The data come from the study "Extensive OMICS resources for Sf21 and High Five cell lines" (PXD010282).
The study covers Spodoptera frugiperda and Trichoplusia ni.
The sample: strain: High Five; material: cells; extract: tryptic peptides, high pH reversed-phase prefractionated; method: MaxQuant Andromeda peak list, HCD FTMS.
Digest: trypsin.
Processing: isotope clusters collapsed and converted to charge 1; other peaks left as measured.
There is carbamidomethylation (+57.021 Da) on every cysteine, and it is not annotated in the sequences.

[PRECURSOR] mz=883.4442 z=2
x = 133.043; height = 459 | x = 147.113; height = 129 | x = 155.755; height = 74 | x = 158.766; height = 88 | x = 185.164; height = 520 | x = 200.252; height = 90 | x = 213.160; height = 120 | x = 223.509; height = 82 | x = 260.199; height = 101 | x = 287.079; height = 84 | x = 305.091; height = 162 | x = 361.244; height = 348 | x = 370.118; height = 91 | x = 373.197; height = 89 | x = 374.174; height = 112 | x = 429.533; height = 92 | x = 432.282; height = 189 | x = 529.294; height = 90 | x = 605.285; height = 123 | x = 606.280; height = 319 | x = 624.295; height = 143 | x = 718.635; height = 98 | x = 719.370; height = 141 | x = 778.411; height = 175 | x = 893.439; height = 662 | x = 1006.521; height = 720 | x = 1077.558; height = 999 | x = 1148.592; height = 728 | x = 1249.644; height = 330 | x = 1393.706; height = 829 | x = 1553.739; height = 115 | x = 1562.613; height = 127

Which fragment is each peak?
  147.113 y1+ +K
  260.199 y2+ +L
  361.244 y3+ +T
  432.282 y4+ +A
  778.411 y7+ +SCV
  893.439 y8+ +D
  1006.521 y9+ +L
  1077.558 y10+ +A
  1148.592 y11+ +A
  1249.644 y12+ +T
  1393.706 y14+ +GS
  1553.739 y15+ +C
  213.160 b2+ +VL
  185.164 a2+
  287.079 int(CGS-H2O)
  305.091 int(CGS)
  133.043 imm(C(cam))

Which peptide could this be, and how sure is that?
{"VLCGSTAALDSCVATLK": 0.99}

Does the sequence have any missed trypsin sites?
Zero.

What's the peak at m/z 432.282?
It is y4+ at m/z 432.282: the last 4 residues (ATLK), charge 1+.

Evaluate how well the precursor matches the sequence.
The theoretical value, m/z 883.4448, yields a relative error of -0.7 ppm.